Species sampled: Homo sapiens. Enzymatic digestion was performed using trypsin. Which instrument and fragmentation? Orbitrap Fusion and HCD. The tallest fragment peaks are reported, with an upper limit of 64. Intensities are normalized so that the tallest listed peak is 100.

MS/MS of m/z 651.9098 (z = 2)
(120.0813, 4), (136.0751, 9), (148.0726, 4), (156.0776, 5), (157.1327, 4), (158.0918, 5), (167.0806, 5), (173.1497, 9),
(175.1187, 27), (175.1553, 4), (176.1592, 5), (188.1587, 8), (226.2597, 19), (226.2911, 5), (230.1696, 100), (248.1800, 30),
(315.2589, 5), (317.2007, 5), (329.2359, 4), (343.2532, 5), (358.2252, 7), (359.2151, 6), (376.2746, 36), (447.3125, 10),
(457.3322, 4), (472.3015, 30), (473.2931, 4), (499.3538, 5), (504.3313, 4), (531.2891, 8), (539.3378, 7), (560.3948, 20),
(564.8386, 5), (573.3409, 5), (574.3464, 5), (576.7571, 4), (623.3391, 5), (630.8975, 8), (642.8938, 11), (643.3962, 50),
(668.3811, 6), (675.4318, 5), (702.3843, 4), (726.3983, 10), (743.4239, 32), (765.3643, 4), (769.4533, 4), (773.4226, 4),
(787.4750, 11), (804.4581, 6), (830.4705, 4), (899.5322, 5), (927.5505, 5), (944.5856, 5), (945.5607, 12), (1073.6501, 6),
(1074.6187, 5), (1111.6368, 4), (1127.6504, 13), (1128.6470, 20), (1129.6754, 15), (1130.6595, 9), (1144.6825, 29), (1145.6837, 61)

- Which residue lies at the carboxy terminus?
  Lysine, i.e. K.

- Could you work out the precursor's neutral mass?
  The neutral mass is 1301.805 Da, from (m/z − 1.00728) × 2.

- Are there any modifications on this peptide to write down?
  Yes. Modification(s): a TMT 6/10/11-plex tag on the N-terminus and a TMT 6/10/11-plex tag on K7.

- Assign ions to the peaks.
  * 376.27 = y1 +K(tmt)
* 447.31 = y2 +A
* 560.39 = y3 +I
* 804.46 = y5 +ED
* 343.25 = b1 +(tmt)-I
* 499.35 = b2 +R
* 743.42 = b4 +ED
* 927.55 = b6 +IA
* 726.40 = b4-NH3
* 315.26 = a1
* 643.40 = parent-NH3++
* 230.17 = tag ion

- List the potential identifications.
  {"(tmt)-IREDIAK(tmt)": 0.98}

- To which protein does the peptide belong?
  Pre-mRNA-splicing factor SLU7 (SLU7, O95391), residues 267 to 273.

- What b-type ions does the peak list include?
  b1, b2, b4 and b6.

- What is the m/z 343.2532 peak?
  m/z 343.2532 is assigned as b1, that is, the first residue (I), charge 1+.

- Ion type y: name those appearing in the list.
  y1, y2, y3 and y5.